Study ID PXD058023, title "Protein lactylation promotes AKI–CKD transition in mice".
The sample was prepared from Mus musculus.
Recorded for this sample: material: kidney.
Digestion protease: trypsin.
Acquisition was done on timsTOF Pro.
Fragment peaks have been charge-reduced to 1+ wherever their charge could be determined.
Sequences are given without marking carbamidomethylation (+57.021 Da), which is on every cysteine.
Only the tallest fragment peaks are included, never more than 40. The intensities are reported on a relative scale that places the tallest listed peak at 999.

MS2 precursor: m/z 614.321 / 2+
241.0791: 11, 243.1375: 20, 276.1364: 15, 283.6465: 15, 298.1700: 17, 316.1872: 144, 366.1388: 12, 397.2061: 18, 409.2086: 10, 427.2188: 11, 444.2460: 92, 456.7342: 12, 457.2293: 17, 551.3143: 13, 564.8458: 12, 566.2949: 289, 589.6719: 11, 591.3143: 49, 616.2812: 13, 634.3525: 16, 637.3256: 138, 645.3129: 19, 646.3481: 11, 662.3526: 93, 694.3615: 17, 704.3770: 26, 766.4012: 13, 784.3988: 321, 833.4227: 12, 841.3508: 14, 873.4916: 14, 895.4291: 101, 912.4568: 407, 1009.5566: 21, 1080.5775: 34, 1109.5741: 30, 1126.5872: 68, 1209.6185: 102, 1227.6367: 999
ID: TK[hydroxyisobutyryl]QFAPIHAE
Estimated confidence: highly likely
Intensity explained: 88%; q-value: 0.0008; Protein: ATP synthase F(1) complex catalytic subunit beta, mitochondrial (Atp5f1b, P56480); Protein positions: 160-169
Peak annotations: {"int(QF)": 276.1364, "y5++": 283.6465, "b2+": 316.1872, "b3-NH3+": 427.2188, "b3+": 444.2460, "y8++": 456.7342, "y5+": 566.2949, "b4+": 591.3143, "a5+": 634.3525, "y6+": 637.3256, "b5+": 662.3526, "y7+": 784.3988, "y8-NH3+": 895.4291, "y8+": 912.4568, "b8+": 1009.5566, "b9+": 1080.5775, "y9-NH3+": 1109.5741, "y9+": 1126.5872, "p+": 1227.6367}